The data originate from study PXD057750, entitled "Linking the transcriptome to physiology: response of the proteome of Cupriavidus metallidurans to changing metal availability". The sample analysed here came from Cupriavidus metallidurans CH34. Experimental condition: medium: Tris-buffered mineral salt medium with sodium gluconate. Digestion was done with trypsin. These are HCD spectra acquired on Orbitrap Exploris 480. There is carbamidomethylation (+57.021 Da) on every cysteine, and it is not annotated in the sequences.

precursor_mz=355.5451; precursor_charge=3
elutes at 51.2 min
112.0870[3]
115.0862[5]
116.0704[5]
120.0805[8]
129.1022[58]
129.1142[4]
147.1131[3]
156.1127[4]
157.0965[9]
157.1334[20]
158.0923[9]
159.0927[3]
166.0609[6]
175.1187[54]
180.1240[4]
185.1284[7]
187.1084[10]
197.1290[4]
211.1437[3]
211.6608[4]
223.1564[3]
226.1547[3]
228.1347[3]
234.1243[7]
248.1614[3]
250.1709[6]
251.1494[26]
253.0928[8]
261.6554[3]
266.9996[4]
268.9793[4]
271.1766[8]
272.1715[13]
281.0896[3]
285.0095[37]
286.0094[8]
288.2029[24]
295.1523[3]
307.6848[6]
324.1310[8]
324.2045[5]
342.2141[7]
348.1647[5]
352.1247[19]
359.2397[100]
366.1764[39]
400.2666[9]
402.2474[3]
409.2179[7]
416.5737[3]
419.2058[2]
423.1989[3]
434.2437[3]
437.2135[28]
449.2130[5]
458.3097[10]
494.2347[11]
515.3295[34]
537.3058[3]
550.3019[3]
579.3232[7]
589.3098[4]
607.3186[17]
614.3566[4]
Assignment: LHDALGVAIR, probability 99%
Modifications: none
Formula: C47H81N15O13
Calculated mass: 1063.6138 Da
Bonds covered: 8 of 9
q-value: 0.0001
Protein match: Extra-cytoplasmic Solute Receptor (bug, Q1LJB2)
Species: Cupriavidus metallidurans
Observed mass: 1063.613 Da
Interpreted peaks:
112.0870: imm(R-NH3)
129.1022: int. GV-CO
129.1142: imm(R)
157.0965: int. GV
157.1334: int. AL-CO
158.0923: y1-NH3
175.1187: y1
180.1240: y3^2+
185.1284: int. AL
223.1564: a2
228.1347: int. GVA
251.1494: b2
253.0928: int. HD
271.1766: y2-NH3
288.2029: y2
324.1310: int. HDA
342.2141: y3-NH3
348.1647: b3-H2O
359.2397: y3
366.1764: b3
409.2179: a4
419.2058: b4-H2O
437.2135: b4
458.3097: y4
515.3295: y5
550.3019: b5
579.3232: a6
589.3098: b6-H2O
607.3186: b6